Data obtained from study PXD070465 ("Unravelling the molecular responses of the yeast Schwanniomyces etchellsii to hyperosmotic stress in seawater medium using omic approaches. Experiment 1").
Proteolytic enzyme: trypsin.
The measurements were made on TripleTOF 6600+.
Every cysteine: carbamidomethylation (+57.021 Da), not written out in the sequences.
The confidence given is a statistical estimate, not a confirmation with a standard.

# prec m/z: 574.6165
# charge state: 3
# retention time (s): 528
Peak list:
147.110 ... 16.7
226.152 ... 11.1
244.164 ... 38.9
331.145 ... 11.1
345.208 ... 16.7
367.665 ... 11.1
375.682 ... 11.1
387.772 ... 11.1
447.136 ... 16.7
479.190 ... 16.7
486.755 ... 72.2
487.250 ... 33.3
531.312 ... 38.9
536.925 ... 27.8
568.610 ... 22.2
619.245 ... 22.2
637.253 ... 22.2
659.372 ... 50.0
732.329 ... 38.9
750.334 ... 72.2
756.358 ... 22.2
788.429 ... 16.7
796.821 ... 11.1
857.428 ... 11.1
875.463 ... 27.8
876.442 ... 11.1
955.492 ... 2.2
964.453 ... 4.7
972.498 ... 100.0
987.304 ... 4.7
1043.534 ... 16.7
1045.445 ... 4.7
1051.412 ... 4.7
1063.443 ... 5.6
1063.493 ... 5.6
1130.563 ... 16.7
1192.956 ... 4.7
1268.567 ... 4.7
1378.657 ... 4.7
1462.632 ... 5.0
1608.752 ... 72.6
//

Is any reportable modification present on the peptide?
No, none to report.

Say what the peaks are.
- y1, 147.110
- y2, 244.164
- y3, 345.208
- y5, 531.312
- y6, 659.372
- y7, 788.429
- y8, 875.463
- y9, 972.498
- y9^2, 486.755
- y10, 1043.534
- y11, 1130.563
- y14^2, 756.358
- y15, 1608.752
- b7, 750.334
- y2-H2O, 226.152
- y8-H2O, 857.428
- y9-NH3, 955.492
- b6-H2O^2, 331.145
- b7-H2O, 732.329
- b10-H2O, 1045.445
- precursor-H2O^3, 568.610
- internal-PEDH, 479.190
- internal-PEDHSA, 637.253

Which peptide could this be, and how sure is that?
LPEDHSAPSEQSVTPK
Probability correct: 99%

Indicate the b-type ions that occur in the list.
b7.

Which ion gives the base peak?
What appears at m/z 972.498 is y9, namely the last 9 residues (PSEQSVTPK), charge 1+.

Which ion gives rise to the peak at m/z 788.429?
mz=788.429; ion=y7; description=the last 7 residues (EQSVTPK), charge 1+

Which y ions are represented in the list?
y1, y2, y3, y5, y6, y7, y8, y9, y10, y11, y14 and y15.